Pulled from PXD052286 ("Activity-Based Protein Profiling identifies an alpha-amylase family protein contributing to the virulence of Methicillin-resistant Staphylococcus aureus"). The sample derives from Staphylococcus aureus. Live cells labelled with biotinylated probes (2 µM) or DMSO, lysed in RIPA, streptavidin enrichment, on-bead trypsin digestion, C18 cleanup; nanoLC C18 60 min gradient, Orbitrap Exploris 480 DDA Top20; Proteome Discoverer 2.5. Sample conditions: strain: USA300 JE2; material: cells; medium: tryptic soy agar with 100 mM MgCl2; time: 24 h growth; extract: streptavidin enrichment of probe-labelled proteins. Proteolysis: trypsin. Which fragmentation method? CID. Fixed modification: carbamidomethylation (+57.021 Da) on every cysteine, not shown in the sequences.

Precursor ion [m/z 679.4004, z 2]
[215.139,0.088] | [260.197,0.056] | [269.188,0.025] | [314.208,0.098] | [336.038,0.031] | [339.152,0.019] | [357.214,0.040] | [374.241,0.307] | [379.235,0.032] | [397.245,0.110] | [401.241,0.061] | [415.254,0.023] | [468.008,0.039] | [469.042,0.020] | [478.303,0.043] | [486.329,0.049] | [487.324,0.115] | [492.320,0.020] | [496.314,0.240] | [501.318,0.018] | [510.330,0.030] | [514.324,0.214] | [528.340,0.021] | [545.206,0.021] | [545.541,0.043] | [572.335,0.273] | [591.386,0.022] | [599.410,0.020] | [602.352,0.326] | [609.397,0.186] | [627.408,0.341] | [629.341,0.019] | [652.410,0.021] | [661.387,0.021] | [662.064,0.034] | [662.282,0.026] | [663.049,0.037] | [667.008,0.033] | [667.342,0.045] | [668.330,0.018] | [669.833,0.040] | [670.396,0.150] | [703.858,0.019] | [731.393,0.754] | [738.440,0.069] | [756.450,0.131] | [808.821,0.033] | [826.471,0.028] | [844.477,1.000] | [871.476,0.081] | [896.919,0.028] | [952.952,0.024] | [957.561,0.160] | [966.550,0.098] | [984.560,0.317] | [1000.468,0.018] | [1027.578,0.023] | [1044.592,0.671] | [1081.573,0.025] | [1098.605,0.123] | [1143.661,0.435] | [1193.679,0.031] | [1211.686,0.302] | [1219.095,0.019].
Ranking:
#1 TLVSLLEDLNIK, secure
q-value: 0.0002
Source protein: UDP-N-acetylglucosamine 1-carboxyvinyltransferase 2 (murA2, P65456)
Protein positions: 54-65
Neutral mass: 1356.786 Da
Residues whose order the peaks leave open: T1-L2
Identified fragments: 215.14 b2+, 260.20 y2+, 314.21 b3+, 357.21 y3-NH3+, 374.24 y3+, 401.24 b4+, 486.33 a5+, 487.32 y4+, 496.31 b5-H2O+, 514.32 b5+, 572.34 y10++, 599.41 a6+, 602.35 y5+, 609.40 b6-H2O+, 627.41 b6+, 670.40 prec-H2O++, 731.39 y6+, 738.44 b7-H2O+, 756.45 b7+, 826.47 y7-H2O+, 844.48 y7+, 871.48 b8+, 957.56 y8+, 966.55 b9-H2O+, 984.56 b9+, 1044.59 y9+, 1081.57 b10-NH3+, 1098.61 b10+, 1143.66 y10+, 1193.68 b11-H2O+, 1211.69 b11+